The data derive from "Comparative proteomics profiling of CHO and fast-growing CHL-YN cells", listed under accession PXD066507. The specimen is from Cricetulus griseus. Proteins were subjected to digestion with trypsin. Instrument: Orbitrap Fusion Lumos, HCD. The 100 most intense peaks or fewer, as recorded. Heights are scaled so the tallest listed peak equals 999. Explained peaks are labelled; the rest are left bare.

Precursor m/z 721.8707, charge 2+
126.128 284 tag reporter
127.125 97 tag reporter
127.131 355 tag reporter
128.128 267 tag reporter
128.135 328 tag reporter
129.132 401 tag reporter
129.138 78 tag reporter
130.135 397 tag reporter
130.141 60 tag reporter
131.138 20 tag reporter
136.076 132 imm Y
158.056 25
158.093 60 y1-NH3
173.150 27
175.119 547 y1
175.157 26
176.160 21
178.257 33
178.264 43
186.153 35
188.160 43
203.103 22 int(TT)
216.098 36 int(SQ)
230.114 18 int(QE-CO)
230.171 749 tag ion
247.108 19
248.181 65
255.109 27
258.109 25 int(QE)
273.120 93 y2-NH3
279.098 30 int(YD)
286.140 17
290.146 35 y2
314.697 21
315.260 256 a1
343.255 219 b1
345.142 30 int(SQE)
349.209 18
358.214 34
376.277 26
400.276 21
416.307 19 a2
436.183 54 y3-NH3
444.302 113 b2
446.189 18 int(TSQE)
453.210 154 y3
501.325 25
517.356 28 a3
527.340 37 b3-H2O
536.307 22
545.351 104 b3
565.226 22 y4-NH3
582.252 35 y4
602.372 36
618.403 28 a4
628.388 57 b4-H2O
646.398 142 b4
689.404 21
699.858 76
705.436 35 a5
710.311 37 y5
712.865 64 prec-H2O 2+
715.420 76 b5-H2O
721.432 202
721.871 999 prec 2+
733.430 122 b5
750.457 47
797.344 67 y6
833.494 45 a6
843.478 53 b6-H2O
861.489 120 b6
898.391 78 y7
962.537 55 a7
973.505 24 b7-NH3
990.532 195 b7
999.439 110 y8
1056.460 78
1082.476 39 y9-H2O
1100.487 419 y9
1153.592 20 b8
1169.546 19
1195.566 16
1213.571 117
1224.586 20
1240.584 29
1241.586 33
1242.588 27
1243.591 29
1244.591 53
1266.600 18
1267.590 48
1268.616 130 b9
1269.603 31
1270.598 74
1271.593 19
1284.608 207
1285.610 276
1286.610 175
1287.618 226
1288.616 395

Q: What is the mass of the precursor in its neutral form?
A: It is 1441.727 Da, since (m/z − 1.00728) × 2 gives that value.

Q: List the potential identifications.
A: [+229.1629]-ITTTSQEYDR 0.99